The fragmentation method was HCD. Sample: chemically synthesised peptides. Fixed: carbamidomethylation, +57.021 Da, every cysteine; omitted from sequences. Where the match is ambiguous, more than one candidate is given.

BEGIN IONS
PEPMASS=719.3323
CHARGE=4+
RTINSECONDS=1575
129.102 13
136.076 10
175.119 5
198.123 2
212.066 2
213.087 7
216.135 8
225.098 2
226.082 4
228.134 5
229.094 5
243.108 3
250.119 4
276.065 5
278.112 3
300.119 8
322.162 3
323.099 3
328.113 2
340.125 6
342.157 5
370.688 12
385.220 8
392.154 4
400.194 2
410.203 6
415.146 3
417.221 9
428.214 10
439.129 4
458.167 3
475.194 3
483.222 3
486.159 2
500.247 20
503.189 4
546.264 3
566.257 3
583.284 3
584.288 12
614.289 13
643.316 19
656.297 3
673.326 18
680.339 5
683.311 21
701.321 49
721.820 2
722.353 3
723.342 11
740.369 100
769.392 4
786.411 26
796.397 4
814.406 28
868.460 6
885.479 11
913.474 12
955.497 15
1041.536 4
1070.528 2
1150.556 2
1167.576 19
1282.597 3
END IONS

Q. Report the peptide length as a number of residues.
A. It contains 24 residues.

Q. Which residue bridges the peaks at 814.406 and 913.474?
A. Difference 99.068, in line with valine (V) (residue mass 99.068).

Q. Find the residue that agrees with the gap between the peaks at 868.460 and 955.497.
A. The gap comes to 87.037. The residue that fits is serine (S), residue mass 87.032.

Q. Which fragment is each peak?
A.
- 136.08: imm. Y
- 175.12: y1
- 198.12: SK-H2O internal
- 213.09: DP internal
- 216.14: SK internal
- 228.13: VQ internal
- 229.09: NN internal
- 243.11: QN internal
- 250.12: NY-CO internal
- 276.07: CD internal
- 278.11: NY internal
- 300.12: PDS internal
- 322.16: y5 2+
- 328.11: DPD internal
- 342.16: b6-H2O 2+
- 370.69: y6 2+
- 385.22: b3
- 392.15: NNY internal
- 400.19: y3-NH3
- 415.15: DPDS internal
- 417.22: y3
- 428.21: PDSK internal
- 439.13: YCD internal
- 483.22: b4-NH3
- 500.25: b4
- 546.26: y4
- 566.26: PPENQ internal
- 584.29: y10 2+
- 614.29: b5
- 643.32: y5
- 673.33: a6
- 683.31: b6-H2O
- 701.32: b6
- 721.82: y12 2+
- 722.35: y6-H2O
- 723.34: y6-NH3
- 740.37: y6
- 786.41: a7
- 796.40: b7-H2O
- 814.41: b7
- 868.46: y7
- 885.48: a8
- 913.47: b8
- 955.50: y8
- 1041.54: b9
- 1070.53: y9
- 1150.56: y10-NH3
- 1167.58: y10
- 1282.60: y11

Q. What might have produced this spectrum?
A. RLDDNSIVQNNYCDPDSKPPENQR
Reliability: 99%

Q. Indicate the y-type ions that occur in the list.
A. y1, y3, y4, y5, y6, y7, y8, y9, y10, y11 and y12.

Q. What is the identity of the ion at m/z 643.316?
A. Assignment for m/z 643.316: y5, i.e. the last 5 residues (PENQR), charge 1+.

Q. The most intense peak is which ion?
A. What appears at m/z 740.369 is y6, namely the last 6 residues (PPENQR), charge 1+.